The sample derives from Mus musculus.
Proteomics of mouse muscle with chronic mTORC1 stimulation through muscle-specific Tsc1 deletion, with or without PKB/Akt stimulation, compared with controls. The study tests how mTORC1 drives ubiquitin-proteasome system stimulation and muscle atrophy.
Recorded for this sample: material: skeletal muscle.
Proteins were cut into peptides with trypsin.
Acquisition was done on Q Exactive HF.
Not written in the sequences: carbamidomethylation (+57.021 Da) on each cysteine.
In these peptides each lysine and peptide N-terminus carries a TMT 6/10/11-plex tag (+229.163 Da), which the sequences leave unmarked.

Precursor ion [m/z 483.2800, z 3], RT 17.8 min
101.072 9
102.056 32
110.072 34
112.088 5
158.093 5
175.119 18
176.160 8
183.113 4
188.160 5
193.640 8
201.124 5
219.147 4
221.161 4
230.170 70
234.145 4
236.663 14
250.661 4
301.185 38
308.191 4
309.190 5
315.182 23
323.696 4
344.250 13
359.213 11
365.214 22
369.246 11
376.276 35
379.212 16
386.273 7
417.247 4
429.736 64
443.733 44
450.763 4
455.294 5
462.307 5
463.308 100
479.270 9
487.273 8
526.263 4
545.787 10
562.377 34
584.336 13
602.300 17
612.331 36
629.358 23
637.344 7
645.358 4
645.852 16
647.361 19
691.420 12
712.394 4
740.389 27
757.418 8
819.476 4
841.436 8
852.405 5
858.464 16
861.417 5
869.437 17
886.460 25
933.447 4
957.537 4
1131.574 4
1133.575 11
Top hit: RNEQEVSK, probability 99%
PTMs: only the fixed ones
Chemical formula: C55[13C]8H108N16[15N]2O20
Calculated mass: 1446.8196 Da
Mass error: -1.0 ppm
Explained intensity: 55%
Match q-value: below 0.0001
Protein: Xin actin-binding repeat-containing protein 2 (Xirp2, Q4U4S6)
Residues: 77-84
Species: Mus musculus
Observed mass: 1446.818 Da
Order not shown by the fragments: none
Fragment matches:
mz,ion
101.072,imm Q
102.056,imm E
112.088,imm R-NH3
193.640,b1^2+
230.170,whole tag
250.661,b2^2+
315.182,b3^2+
376.276,y1
379.212,b4^2+
386.273,b1
443.733,b5^2+
463.308,y2
562.377,y3
612.331,b3-NH3
629.358,b3
691.420,y4
740.389,b4-NH3
757.418,b4
819.476,y5
858.464,a5
869.437,b5-NH3
886.460,b5